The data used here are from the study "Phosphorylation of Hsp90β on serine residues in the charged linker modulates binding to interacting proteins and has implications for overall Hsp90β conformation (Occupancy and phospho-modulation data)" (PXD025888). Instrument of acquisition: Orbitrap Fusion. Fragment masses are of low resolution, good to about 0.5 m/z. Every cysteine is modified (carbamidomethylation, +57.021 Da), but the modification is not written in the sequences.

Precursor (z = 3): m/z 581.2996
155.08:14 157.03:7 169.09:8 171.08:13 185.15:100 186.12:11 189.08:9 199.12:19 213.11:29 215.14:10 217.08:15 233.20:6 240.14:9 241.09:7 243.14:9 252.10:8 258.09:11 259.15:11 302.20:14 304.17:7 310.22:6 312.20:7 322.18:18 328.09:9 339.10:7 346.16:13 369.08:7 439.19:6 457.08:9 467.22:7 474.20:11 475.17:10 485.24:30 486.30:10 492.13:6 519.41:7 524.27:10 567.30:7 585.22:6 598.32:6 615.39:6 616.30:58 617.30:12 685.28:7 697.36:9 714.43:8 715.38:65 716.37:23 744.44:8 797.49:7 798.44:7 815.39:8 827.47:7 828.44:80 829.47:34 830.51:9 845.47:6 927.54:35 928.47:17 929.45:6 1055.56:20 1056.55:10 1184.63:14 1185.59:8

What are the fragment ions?
185.15 (y1), 828.44 (y6), 715.38 (y5), 616.30 (y4), 927.54 (y7), 829.47 (y6+i), 485.24 (y3), 213.11 (b2), 716.37 (y5+i), 1055.56 (y8), 322.18 (y2), 928.47 (y7+i), 1184.63 (y9), 617.30 (y4+i), 215.14 (b4^2), 1056.55 (y8+i), 486.30 (y3+i), 697.36 (y5-18), 243.14 (y3^2), 815.39 (b7), 1185.59 (y9+i), 467.22 (y3-18), 798.44 (b7-17), 304.17 (y2-18), 598.32 (y4-18)

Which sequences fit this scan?
VLESEEQVLVMYHR[Label:13C(6)15N(4)] [almost certain]

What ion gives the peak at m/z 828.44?
Identity of m/z 828.44: y6 - the last 6 residues (LVMYHR), charge 1+.